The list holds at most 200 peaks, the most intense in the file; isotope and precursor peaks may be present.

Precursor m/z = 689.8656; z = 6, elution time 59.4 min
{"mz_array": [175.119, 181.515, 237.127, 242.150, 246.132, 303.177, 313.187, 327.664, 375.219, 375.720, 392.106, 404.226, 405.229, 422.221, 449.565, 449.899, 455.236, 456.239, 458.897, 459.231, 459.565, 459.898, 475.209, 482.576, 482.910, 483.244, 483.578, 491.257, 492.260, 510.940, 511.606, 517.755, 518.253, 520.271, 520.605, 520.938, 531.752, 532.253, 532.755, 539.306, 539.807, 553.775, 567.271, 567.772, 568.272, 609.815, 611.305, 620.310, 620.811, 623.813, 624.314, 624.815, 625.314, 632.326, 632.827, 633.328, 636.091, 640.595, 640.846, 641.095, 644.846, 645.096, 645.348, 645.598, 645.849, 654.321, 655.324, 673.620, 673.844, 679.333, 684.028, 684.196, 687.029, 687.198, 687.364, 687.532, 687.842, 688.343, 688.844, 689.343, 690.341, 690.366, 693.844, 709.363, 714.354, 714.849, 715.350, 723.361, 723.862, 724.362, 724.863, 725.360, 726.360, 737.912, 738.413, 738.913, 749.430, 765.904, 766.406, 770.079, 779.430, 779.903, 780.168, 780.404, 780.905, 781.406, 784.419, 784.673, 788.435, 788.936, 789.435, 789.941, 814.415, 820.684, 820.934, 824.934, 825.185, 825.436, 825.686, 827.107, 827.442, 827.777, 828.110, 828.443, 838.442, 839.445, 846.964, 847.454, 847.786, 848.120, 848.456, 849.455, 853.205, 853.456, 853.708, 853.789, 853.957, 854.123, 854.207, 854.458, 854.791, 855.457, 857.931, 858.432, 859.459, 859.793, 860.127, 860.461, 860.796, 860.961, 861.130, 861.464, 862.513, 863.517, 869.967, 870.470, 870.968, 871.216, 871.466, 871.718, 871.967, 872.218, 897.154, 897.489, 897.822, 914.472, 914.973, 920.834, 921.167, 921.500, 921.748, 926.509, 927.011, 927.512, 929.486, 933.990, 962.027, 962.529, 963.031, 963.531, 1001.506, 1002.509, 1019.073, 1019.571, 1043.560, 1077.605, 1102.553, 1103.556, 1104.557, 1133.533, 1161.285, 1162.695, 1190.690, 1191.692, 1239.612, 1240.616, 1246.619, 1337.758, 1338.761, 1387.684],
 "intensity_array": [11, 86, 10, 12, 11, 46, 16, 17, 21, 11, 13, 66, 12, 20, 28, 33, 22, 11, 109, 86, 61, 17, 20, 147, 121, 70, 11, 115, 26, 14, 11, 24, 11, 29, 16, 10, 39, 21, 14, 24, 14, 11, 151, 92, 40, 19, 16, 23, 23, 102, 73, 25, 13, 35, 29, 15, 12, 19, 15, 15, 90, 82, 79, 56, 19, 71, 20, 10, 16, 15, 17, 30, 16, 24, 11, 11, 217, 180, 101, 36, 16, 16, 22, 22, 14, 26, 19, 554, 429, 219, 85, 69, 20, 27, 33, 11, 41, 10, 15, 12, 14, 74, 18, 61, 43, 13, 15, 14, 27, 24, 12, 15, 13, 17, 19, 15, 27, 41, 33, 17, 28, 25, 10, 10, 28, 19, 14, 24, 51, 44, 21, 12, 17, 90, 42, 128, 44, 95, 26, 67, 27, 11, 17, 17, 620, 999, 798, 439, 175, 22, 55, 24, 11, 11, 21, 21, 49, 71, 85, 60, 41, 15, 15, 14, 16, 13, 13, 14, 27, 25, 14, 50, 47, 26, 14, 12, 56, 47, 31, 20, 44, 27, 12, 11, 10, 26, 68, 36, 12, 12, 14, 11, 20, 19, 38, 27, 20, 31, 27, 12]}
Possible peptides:
  C(+57.02)C(+57.02)ALLHGHLALQALPALRVPDLSGALFHTYLAYSTGAR	0.99
Monoisotopic mass: 4133.1455 Da
Precursor mass error: +1.1 ppm
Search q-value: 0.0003
Protein match: PLAT domain-containing protein (CHLRE_03g166800v5, A0A2K3DWS6)
Location: 93-130
Organism: Chlamydomonas reinhardtii
Ion assignments: y1 +R (175.119), y3 +GA (303.177), y4 +T (404.226), y5 +S (491.257), y5²⁺ (246.132), y6 +Y (654.321), y6²⁺ (327.664), y8 +LA (838.442), y9 +Y (1001.506), y10 +T (1102.553), y11 +H (1239.612), y11²⁺ (620.310), y12²⁺ +F (693.844), y15²⁺ +GAL (814.415), y16²⁺ +S (857.931), y17²⁺ +L (914.472), y23³⁺ (827.107), y24³⁺ +P (859.459), y25³⁺ +L (897.154), y26³⁺ +A (920.834), b3 +C(+57.02)C(+57.02)A (392.106), b8²⁺ (475.209), b9²⁺ +L (531.752), b10 +A (1133.533), b10²⁺ (567.271), b11 +L (1246.619), b11²⁺ (623.813), b12²⁺ +Q (687.842), b12³⁺ (458.897), b13²⁺ +A (723.361), b13³⁺ (482.576), b14²⁺ +L (779.903), b14³⁺ (520.271), y5-H2O²⁺ (237.127), y11-H2O²⁺ (611.305), b12-NH3²⁺ (679.333), b13-H2O²⁺ (714.354), b13-NH3²⁺ (714.849), p-NH3⁶⁺ (687.029), LQ internal (242.150), ALQ internal (313.187), y4 M+1 (405.229), b12³⁺ M+1 (459.231), b12³⁺ M+2 (459.565), b12³⁺ M+3 (459.898), b13³⁺ M+1 (482.910), b13³⁺ M+2 (483.244), b13³⁺ M+3 (483.578), y5 M+1 (492.260), b14³⁺ M+1 (520.605), b14³⁺ M+2 (520.938), b9²⁺ M+1 (532.253), b9²⁺ M+2 (532.755), b10²⁺ M+1 (567.772), b10²⁺ M+2 (568.272), y11²⁺ M+1 (620.811), b11²⁺ M+1 (624.314), b11²⁺ M+2 (624.815), b11²⁺ M+3 (625.314), y6 M+1 (655.324), p-NH3⁶⁺ M+1 (687.198), p-NH3⁶⁺ M+2 (687.364), p-NH3⁶⁺ M+3 (687.532), b12²⁺ M+1 (688.343), b12²⁺ M+2 (688.844), b12²⁺ M+3 (689.343), b13-NH3²⁺ M+1 (715.350), b13²⁺ M+1 (723.862), b13²⁺ M+2 (724.362), b13²⁺ M+3 (724.863), b14²⁺ M+1 (780.404), b14²⁺ M+2 (780.905), b14²⁺ M+3 (781.406), y23³⁺ M+1 (827.442), y23³⁺ M+2 (827.777), y23³⁺ M+3 (828.110), y8 M+1 (839.445), y16²⁺ M+1 (858.432), y24³⁺ M+1 (859.793), y24³⁺ M+2 (860.127), y24³⁺ M+3 (860.461), y25³⁺ M+1 (897.489), y25³⁺ M+2 (897.822), y17²⁺ M+1 (914.973), y26³⁺ M+1 (921.167), y26³⁺ M+2 (921.500), y9 M+1 (1002.509), y10 M+1 (1103.556), y10 M+2 (1104.557), y11 M+1 (1240.616)

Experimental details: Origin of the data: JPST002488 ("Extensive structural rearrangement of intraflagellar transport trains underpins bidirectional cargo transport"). Sample organism: Chlamydomonas reinhardtii. The sample: strain: CC-4422 (dhc1b-3, mt+); genotype: dhc1b-3 temperature-sensitive dynein-2 heavy chain mutant; material: cilia; treatment: 34 °C for 10 hours, in situ DSSO cross-linking; medium: Tris-acetate-phosphate (TAP); extract: DSSO cross-linked peptides, size exclusion chromatography fraction; fraction: SEC B2. Cleavage enzyme: trypsin. Analysis was carried out on Orbitrap Eclipse.